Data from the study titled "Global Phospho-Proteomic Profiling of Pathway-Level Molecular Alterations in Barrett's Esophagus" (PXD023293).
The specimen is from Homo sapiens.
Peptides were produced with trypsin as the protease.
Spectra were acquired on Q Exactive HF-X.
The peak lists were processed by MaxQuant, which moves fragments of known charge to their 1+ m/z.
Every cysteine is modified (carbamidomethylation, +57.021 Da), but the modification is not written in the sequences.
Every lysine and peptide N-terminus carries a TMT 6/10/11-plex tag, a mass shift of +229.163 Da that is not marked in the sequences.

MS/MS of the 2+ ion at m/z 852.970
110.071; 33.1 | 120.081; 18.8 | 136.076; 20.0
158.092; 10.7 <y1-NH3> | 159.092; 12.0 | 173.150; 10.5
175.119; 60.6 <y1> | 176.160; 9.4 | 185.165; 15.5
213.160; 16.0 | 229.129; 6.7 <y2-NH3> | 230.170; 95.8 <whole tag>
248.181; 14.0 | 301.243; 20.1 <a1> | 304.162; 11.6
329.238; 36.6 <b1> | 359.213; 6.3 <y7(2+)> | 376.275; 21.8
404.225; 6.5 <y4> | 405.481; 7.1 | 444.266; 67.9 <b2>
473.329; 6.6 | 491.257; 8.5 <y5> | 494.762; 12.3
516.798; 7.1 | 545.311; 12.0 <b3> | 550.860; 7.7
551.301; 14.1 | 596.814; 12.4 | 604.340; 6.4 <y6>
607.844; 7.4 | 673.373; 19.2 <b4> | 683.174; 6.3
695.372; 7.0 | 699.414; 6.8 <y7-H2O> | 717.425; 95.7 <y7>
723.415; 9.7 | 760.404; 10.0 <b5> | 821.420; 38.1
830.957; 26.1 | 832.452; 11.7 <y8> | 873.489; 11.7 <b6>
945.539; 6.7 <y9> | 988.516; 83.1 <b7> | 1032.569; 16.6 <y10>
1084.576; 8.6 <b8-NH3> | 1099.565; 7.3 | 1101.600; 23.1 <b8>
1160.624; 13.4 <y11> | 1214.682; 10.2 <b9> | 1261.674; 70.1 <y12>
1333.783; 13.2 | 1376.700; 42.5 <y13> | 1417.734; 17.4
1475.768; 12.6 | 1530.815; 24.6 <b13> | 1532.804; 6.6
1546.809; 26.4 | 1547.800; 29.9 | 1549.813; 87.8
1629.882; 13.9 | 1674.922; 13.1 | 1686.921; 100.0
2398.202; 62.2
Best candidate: VDTQSLDLLSSAAR, confident, 99%
Modifications: only the fixed ones
Elemental formula: C69[13C]4H126N19[15N]O26
Share of listed intensity explained: 52%
Cleavages seen: 11 of 13
From protein: Prominin-2 (PROM2, Q8N271)
Taxon: Homo sapiens
Order not shown by the fragments: S11-A13